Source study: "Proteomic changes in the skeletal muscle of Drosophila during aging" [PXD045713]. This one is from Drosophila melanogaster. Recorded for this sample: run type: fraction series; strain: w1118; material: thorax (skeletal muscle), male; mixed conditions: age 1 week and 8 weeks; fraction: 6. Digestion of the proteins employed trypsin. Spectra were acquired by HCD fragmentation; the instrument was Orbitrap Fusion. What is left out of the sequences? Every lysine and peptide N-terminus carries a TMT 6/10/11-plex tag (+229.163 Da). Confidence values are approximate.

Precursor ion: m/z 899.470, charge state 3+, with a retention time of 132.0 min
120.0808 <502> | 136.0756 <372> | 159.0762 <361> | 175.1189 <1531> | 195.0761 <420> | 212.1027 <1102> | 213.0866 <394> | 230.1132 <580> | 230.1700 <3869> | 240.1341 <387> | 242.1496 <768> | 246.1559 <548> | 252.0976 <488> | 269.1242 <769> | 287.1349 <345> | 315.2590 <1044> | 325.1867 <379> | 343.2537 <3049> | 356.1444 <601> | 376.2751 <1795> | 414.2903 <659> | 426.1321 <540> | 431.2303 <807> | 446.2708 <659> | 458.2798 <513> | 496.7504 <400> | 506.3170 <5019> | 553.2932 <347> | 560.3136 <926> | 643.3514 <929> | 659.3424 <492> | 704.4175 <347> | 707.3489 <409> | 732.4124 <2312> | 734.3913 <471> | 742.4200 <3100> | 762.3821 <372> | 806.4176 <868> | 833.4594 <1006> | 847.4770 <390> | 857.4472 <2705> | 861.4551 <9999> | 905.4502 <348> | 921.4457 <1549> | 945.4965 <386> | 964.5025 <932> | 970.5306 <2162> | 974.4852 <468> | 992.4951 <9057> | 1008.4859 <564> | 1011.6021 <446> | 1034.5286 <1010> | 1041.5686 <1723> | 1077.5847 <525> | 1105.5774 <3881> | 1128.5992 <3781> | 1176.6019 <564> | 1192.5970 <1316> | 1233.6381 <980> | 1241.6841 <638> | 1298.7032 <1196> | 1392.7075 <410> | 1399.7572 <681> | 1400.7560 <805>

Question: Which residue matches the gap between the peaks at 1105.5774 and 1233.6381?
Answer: The gap is 128.0607, which matches glutamine (Q), residue mass 128.0586.

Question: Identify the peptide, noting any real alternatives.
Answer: IYPEEMIQTGISAIDVM(+15.99)NSIAR
Certainty: 0.98
Close rivals: none

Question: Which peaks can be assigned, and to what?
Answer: 175.1189: y1 +R; 246.1559: y2 +A; 446.2708: y4 +SI; 560.3136: y5 +N; 707.3489: y6 +M(+15.99); 806.4176: y7 +V; 921.4457: y8 +D; 1034.5286: y9 +I; 1192.5970: y11 +SA; 343.2537: b1 +I; 506.3170: b2 +Y; 732.4124: b4 +PE; 861.4551: b5 +E; 992.4951: b6 +M; 1105.5774: b7 +I; 1233.6381: b8 +Q; 643.3514: y6-CH4SO; 742.4200: y7-CH4SO; 857.4472: y8-CH4SO; 970.5306: y9-CH4SO; 1041.5686: y10-CH4SO; 1128.5992: y11-CH4SO; 1241.6841: y12-CH4SO; 1298.7032: y13-CH4SO; 1399.7572: y14-CH4SO; 974.4852: b6-H2O; 315.2590: a1; 704.4175: a4; 833.4594: a5; 964.5025: a6; 1077.5847: a7; 159.0762: internal TG; 212.1027: internal QT-H2O; 230.1132: internal QT; 242.1496: internal IQ; 269.1242: internal QTG-H2O; 287.1349: internal QTG; 356.1444: internal PEE; 136.0756: imm. Y; 230.1700: whole tag; 1400.7560: y14-CH4SO 13C

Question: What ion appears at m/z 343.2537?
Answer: The signal at m/z 343.2537 corresponds to b1, namely the first residue (I), charge 1+.

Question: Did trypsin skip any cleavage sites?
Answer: Count: 0.

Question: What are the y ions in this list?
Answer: y1, y2, y4, y5, y6, y7, y8, y9 and y11.